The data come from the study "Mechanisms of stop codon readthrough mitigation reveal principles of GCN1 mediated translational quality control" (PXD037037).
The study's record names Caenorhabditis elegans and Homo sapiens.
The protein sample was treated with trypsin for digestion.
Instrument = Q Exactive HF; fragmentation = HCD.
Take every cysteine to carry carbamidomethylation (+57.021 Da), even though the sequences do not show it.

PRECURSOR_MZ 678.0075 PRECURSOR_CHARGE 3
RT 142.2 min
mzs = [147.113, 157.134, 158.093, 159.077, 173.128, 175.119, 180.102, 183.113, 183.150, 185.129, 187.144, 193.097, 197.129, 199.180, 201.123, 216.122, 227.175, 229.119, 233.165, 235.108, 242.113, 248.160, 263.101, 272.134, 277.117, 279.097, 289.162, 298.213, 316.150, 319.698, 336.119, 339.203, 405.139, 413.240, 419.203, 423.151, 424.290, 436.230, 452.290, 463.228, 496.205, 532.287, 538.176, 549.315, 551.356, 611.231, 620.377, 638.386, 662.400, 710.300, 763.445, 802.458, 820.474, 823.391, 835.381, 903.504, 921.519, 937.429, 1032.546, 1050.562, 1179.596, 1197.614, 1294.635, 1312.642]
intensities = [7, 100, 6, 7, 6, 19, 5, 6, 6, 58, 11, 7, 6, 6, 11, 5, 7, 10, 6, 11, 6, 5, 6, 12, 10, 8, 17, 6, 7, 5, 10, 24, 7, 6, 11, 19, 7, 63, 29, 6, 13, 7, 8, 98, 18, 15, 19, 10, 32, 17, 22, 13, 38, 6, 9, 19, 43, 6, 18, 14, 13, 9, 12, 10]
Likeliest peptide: AILDSGYDFETGTILFNR (prob. 99%)
Elemental formula: C92H138N22O30
Share of listed intensity explained: 73%
Cleavages seen: 14 of 17
From protein: F-ATPase gamma subunit (CELE_Y69A2AR.18, Q95XJ0)
Species: Caenorhabditis elegans
Ions assigned: a2 at 157.134 | y4 at 549.315 | y3 at 436.230 | b2 at 185.129 | y8 at 921.519 | y7 at 820.474 | y5 at 662.400 | y6 at 763.445 | y8-H2O at 903.504 | y1 at 175.119 | internal DSGY at 423.151 | y9-H2O at 1032.546 | y2 at 289.162 | y9 at 1050.562 | y7-H2O at 802.458 | y2-NH3 at 272.134 | y11-H2O at 1294.635 | y3-NH3 at 419.203 | internal LD-CO at 201.123 | internal DF-CO at 235.108 | internal GYD at 336.119 | internal LD at 229.119 | internal FE at 277.117 | y11 at 1312.642 | y10 at 1197.614 | b8 at 835.381 | internal YD at 279.097 | y4-NH3 at 532.287 | internal IL at 227.175 | internal LDS at 316.150 | internal TG at 159.077 | b3 at 298.213 | b4 at 413.240 | internal DF at 263.101 | y1-NH3 at 158.093 | internal IL-CO at 199.180